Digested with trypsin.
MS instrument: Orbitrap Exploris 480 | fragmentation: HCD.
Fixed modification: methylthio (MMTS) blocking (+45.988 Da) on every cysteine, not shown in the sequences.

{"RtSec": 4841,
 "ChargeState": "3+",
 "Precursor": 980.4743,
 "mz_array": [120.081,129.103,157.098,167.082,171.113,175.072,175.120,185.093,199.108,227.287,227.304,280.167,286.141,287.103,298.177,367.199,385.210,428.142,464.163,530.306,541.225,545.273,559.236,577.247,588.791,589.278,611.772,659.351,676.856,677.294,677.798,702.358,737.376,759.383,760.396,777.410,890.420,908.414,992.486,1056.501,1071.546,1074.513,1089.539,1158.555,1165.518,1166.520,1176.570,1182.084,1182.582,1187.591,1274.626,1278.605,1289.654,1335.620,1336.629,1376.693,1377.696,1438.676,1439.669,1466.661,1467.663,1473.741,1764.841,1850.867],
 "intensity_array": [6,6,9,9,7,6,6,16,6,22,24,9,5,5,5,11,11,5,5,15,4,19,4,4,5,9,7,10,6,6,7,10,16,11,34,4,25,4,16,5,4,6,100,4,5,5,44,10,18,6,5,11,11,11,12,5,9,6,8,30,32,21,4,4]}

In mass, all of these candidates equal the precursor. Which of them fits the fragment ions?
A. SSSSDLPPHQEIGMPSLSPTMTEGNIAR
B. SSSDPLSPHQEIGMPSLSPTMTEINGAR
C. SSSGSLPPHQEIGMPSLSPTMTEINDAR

A fits best.

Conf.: 90%
Peak assignments: 157.098 int. PS-CO; 167.082 int. PS-H2O; 171.113 int. IG; 175.072 b2; 175.120 y1; 185.093 int. PS; 199.108 int. PT; 280.167 int. PSL-H2O; 286.141 int. SPT; 298.177 int. PSL; 385.210 int. PSLS; 464.163 b5; 530.306 y5; 545.273 y10++; 559.236 b6-H2O; 577.247 b6; 588.791 y11++; 589.278 int. PPHQE; 659.351 y6; 702.358 int. PPHQEI; 737.376 y14++; 760.396 y7; 908.414 b9; 992.486 y9; 1089.539 y10; 1158.555 y11-H2O; 1165.518 b11; 1166.520 b11 isotope; 1176.570 y11; 1182.084 y22++; 1182.582 y22++ isotope; 1278.605 b12; 1289.654 y12; 1335.620 b13; 1336.629 b13 isotope; 1376.693 y13; 1377.696 y13 isotope; 1438.676 a14; 1439.669 a14 isotope; 1466.661 b14; 1467.663 b14 isotope; 1473.741 y14; 1850.867 b18